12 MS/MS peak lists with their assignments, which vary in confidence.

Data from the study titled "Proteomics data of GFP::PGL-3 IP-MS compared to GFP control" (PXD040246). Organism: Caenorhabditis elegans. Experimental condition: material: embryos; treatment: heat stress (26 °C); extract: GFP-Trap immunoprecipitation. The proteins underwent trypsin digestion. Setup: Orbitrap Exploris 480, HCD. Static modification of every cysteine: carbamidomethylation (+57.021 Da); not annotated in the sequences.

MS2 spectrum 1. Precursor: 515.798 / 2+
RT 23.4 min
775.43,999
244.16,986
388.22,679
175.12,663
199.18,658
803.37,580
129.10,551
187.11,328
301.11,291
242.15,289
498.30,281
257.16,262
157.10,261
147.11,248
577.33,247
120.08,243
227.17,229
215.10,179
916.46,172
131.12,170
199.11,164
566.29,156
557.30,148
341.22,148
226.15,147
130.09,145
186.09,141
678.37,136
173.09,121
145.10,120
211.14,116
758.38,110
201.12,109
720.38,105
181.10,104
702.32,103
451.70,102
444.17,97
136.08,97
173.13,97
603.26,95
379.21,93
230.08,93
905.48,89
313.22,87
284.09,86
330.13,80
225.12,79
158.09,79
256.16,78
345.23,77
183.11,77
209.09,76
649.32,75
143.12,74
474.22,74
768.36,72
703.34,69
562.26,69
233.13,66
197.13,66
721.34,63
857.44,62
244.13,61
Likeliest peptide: GVVPTTTVTR 0.80; alternatively something unlisted 0.20
Fragment annotation:
775.43,999 y7
244.16,986 unknown
388.22,679 y7++
175.12,663 y1
199.18,658 unknown
803.37,580 unknown
129.10,551 a2
187.11,328 unknown
301.11,291 unknown
242.15,289 unknown
498.30,281 unknown
257.16,262 unknown
157.10,261 b2
147.11,248 unknown
577.33,247 y5
120.08,243 unknown
227.17,229 unknown
215.10,179 unknown
916.46,172 unknown
131.12,170 unknown
199.11,164 unknown
566.29,156 unknown
557.30,148 unknown
341.22,148 unknown
226.15,147 unknown
130.09,145 unknown
186.09,141 unknown
678.37,136 y6
173.09,121 unknown
145.10,120 unknown
211.14,116 unknown
758.38,110 unknown
201.12,109 unknown
720.38,105 unknown
181.10,104 unknown
702.32,103 unknown
451.70,102 unknown
444.17,97 unknown
136.08,97 unknown
173.13,97 unknown
603.26,95 unknown
379.21,93 y7-H2O++
230.08,93 unknown
905.48,89 unknown
313.22,87 unknown
284.09,86 unknown
330.13,80 unknown
225.12,79 unknown
158.09,79 y1-NH3
256.16,78 b3
345.23,77 unknown
183.11,77 unknown
209.09,76 unknown
649.32,75 unknown
143.12,74 unknown
474.22,74 unknown
768.36,72 unknown
703.34,69 unknown
562.26,69 unknown
233.13,66 unknown
197.13,66 unknown
721.34,63 unknown
857.44,62 unknown
244.13,61 unknown

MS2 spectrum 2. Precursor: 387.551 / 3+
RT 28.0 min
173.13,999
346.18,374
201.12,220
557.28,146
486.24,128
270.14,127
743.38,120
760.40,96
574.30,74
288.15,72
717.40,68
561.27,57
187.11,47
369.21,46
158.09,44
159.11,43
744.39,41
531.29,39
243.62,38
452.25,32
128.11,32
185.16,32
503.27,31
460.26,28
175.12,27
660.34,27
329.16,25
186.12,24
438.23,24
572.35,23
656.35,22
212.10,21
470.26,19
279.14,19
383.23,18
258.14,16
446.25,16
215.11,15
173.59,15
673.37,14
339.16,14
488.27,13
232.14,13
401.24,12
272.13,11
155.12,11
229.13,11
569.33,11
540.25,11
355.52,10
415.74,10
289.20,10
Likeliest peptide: VTRMVQRDR 0.75; alternatively something unlisted 0.25
Fragment annotation:
173.13,999 a2
346.18,374 unknown
201.12,220 b2
557.28,146 y4-NH3
486.24,128 unknown
270.14,127 unknown
743.38,120 unknown
760.40,96 unknown
574.30,74 y4
288.15,72 unknown
717.40,68 unknown
561.27,57 unknown
187.11,47 unknown
369.21,46 unknown
158.09,44 y1-NH3
159.11,43 unknown
744.39,41 unknown
531.29,39 y8++
243.62,38 unknown
452.25,32 unknown
128.11,32 unknown
185.16,32 unknown
503.27,31 unknown
460.26,28 unknown
175.12,27 y1
660.34,27 unknown
329.16,25 unknown
186.12,24 unknown
438.23,24 unknown
572.35,23 unknown
656.35,22 y5-NH3
212.10,21 unknown
470.26,19 b4-H2O
279.14,19 y4-NH3++
383.23,18 unknown
258.14,16 unknown
446.25,16 y3
215.11,15 y3-NH3++
173.59,15 unknown
673.37,14 y5
339.16,14 unknown
488.27,13 b4
232.14,13 unknown
401.24,12 unknown
272.13,11 y2-H2O
155.12,11 unknown
229.13,11 unknown
569.33,11 b5-H2O
540.25,11 unknown
355.52,10 unknown
415.74,10 unknown
289.20,10 unknown

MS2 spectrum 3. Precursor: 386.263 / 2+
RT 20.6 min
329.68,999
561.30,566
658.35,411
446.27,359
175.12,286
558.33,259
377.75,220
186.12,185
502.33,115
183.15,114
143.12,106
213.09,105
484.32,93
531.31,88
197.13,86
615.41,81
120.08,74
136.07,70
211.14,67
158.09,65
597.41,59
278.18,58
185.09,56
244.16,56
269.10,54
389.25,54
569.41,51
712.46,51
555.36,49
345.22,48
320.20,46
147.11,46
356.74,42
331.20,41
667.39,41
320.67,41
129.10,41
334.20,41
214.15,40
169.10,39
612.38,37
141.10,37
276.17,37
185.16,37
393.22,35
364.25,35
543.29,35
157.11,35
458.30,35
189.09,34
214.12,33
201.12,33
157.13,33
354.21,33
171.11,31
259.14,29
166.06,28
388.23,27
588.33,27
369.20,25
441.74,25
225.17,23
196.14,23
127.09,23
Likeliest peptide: not identified

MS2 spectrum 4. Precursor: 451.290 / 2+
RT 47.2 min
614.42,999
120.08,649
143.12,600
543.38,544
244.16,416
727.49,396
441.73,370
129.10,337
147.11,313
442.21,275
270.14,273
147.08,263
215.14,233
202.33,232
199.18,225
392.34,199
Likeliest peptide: no confident match

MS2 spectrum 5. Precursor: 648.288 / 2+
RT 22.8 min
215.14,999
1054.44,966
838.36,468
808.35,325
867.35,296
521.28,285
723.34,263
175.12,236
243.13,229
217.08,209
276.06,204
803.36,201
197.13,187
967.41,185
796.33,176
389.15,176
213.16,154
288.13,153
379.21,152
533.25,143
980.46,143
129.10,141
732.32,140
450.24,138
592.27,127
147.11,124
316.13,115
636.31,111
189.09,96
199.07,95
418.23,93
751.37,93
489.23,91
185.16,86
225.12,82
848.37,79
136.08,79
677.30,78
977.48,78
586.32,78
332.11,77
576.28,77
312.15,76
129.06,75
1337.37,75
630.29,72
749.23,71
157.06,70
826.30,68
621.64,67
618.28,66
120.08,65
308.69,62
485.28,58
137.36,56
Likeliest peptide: no reliable match

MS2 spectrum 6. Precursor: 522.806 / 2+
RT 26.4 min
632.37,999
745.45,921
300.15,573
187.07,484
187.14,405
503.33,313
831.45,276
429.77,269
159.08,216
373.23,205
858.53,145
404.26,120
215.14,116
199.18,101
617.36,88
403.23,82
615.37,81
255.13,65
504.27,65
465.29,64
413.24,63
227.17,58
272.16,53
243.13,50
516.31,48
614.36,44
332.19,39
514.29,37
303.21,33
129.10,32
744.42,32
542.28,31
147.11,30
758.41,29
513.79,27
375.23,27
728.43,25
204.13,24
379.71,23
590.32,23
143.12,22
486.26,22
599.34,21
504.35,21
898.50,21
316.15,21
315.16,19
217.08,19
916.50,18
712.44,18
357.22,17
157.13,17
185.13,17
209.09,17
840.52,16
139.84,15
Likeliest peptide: EAVIERISK 0.45; alternatively something unlisted 0.55
Fragment annotation:
632.37,999 y5
745.45,921 y6
300.15,573 b3
187.07,484 unknown
187.14,405 unknown
503.33,313 y4
831.45,276 unknown
429.77,269 unknown
159.08,216 unknown
373.23,205 y6++
858.53,145 unknown
404.26,120 unknown
215.14,116 internal IE-CO
199.18,101 unknown
617.36,88 unknown
403.23,82 unknown
615.37,81 unknown
255.13,65 unknown
504.27,65 unknown
465.29,64 unknown
413.24,63 b4
227.17,58 unknown
272.16,53 a3
243.13,50 internal IE
516.31,48 unknown
614.36,44 y5-H2O
332.19,39 unknown
514.29,37 precursor-NH3++
303.21,33 unknown
129.10,32 y1-H2O
744.42,32 unknown
542.28,31 b5
147.11,30 y1
758.41,29 unknown
513.79,27 precursor-H2O++
375.23,27 unknown
728.43,25 y6-NH3
204.13,24 unknown
379.71,23 unknown
590.32,23 unknown
143.12,22 unknown
486.26,22 internal ERIS
599.34,21 unknown
504.35,21 unknown
898.50,21 b8
316.15,21 unknown
315.16,19 unknown
217.08,19 unknown
916.50,18 unknown
712.44,18 unknown
357.22,17 internal RIS
157.13,17 unknown
185.13,17 unknown
209.09,17 unknown
840.52,16 unknown
139.84,15 unknown

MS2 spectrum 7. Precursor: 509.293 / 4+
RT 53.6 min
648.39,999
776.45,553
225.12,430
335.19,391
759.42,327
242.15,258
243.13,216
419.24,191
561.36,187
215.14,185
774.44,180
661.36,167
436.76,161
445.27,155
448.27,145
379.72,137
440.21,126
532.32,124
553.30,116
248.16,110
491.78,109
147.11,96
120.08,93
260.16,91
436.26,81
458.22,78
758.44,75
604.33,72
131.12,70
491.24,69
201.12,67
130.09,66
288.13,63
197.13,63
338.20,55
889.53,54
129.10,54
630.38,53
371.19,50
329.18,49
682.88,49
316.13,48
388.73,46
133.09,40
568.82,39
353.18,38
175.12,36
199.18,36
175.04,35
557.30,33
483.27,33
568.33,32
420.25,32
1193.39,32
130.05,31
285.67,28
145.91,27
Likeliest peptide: unassigned

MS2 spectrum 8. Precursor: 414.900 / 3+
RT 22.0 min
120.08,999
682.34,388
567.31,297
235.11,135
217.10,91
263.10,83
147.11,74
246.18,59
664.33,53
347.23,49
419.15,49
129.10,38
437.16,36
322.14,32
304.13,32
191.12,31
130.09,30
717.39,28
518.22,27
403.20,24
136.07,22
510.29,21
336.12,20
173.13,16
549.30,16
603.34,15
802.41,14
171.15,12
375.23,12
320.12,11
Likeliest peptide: VVNKWDGPTVK 0.80; alternatively something unlisted 0.20
Fragment annotation:
120.08,999 unknown
682.34,388 unknown
567.31,297 unknown
235.11,135 unknown
217.10,91 unknown
263.10,83 unknown
147.11,74 y1
246.18,59 y2
664.33,53 unknown
347.23,49 y3
419.15,49 unknown
129.10,38 y1-H2O
437.16,36 unknown
322.14,32 unknown
304.13,32 unknown
191.12,31 unknown
130.09,30 y1-NH3
717.39,28 unknown
518.22,27 unknown
403.20,24 unknown
136.07,22 unknown
510.29,21 unknown
336.12,20 unknown
173.13,16 unknown
549.30,16 unknown
603.34,15 unknown
802.41,14 y7
171.15,12 a2
375.23,12 unknown
320.12,11 unknown

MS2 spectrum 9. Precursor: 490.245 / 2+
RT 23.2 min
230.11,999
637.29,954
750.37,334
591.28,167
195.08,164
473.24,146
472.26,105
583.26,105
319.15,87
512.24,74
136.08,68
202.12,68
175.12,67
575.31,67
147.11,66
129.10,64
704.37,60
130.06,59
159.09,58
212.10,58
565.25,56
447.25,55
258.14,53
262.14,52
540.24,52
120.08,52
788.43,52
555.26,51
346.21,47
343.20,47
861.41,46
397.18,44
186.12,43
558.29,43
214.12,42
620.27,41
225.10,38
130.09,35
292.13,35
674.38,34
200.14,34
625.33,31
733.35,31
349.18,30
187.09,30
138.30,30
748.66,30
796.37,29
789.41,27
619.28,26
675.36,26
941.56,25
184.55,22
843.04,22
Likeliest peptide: unidentified

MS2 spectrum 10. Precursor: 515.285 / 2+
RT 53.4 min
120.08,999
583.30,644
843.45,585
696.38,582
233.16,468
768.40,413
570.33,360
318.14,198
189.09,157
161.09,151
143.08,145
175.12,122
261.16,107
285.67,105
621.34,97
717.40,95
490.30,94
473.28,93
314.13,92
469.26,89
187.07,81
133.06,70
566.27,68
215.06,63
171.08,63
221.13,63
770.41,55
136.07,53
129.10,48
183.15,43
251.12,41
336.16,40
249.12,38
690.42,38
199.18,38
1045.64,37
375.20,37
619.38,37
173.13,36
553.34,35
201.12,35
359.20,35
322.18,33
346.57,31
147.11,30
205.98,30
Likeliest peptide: no confident match

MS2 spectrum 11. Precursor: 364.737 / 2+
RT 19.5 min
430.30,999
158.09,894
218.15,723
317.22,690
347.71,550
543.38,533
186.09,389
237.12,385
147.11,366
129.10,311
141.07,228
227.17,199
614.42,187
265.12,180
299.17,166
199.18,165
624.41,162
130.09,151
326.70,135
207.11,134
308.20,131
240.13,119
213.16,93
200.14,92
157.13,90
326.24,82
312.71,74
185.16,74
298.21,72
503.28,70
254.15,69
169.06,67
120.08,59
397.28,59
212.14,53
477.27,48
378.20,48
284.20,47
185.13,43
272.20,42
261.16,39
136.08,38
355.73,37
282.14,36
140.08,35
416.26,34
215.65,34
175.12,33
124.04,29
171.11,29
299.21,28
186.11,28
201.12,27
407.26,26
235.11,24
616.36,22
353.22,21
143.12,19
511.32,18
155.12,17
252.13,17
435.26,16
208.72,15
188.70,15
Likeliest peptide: NAIIVAK 0.95
Modifications: none; Monoisotopic mass: 727.4592 Da; From protein: Ribose-phosphate pyrophosphokinase N-terminal domain-containing protein (CELE_W04G3.5, Q23166); Order not fixed by the main ion series: none
Fragment annotation:
430.30,999 y4
158.09,894 a2
218.15,723 y2
317.22,690 y3
347.71,550 unknown
543.38,533 y5
186.09,389 b2
237.12,385 unknown
147.11,366 y1
129.10,311 y1-H2O
141.07,228 unknown
227.17,199 internal II
614.42,187 y6
265.12,180 unknown
299.17,166 b3
199.18,165 internal II-CO
624.41,162 unknown
130.09,151 y1-NH3
326.70,135 unknown
207.11,134 unknown
308.20,131 unknown
240.13,119 unknown
213.16,93 internal IV
200.14,92 y2-H2O
157.13,90 internal AI-CO
326.24,82 internal IIV
312.71,74 unknown
185.16,74 internal IV-CO
298.21,72 internal AII
503.28,70 unknown
254.15,69 unknown
169.06,67 b2-NH3
120.08,59 unknown
397.28,59 internal AIIV
212.14,53 unknown
477.27,48 unknown
378.20,48 unknown
284.20,47 internal IVA
185.13,43 internal AI
272.20,42 y5++
261.16,39 unknown
136.08,38 unknown
355.73,37 precursor-H2O++
282.14,36 b3-NH3
140.08,35 unknown
416.26,34 unknown
215.65,34 y4++
175.12,33 unknown
124.04,29 unknown
171.11,29 internal VA
299.21,28 y3-H2O
186.11,28 unknown
201.12,27 y2-NH3
407.26,26 unknown
235.11,24 unknown
616.36,22 unknown
353.22,21 unknown
143.12,19 internal VA-CO
511.32,18 b5
155.12,17 unknown
252.13,17 unknown
435.26,16 unknown
208.72,15 unknown
188.70,15 unknown

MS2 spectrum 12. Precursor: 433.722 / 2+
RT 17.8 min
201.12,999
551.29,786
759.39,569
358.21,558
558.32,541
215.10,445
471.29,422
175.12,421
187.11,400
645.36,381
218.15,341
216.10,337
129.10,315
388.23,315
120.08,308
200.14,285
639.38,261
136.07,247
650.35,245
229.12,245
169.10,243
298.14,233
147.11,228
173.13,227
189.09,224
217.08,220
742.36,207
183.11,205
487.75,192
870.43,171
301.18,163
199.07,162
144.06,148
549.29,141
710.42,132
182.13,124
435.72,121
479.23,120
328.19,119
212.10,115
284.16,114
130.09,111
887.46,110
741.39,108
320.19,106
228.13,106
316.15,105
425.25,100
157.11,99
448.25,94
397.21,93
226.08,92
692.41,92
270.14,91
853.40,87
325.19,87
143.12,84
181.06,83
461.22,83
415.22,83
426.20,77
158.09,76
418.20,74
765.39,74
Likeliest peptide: none found